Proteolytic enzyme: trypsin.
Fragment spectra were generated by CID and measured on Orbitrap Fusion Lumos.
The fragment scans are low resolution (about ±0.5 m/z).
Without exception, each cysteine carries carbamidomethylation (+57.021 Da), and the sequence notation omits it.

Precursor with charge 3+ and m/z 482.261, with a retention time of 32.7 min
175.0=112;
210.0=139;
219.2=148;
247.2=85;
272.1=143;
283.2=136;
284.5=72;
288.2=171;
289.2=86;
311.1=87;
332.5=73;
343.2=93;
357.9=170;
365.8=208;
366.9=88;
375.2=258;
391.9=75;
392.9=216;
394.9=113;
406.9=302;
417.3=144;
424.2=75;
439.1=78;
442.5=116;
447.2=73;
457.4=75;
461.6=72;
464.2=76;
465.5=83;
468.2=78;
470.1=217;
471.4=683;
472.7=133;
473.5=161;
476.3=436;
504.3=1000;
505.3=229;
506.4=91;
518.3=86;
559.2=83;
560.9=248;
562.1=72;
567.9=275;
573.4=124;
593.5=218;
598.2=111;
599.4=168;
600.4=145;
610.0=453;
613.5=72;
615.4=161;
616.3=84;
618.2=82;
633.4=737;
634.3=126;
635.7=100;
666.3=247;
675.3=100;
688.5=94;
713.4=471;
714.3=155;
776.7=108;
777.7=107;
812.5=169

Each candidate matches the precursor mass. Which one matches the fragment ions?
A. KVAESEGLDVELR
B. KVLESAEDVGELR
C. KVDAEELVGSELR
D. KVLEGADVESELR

Choice D (KVLEGADVESELR). Count of matched b and y ions: 6 for A, 7 for B, 11 for C and 14 for D.

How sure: 99%
Ions assigned:
- 504.3: y4
- 633.4: y5
- 471.4: b9^2+
- 713.4: b7
- 476.3: precursor-H2O^3+
- 406.9: b8^2+
- 505.3: y4 isotope
- 288.2: y2
- 812.5: b8
- 615.4: y5-H2O
- 714.3: b7 isotope
- 417.3: y3
- 634.3: y5 isotope
- 175.0: y1
- 424.2: y7^2+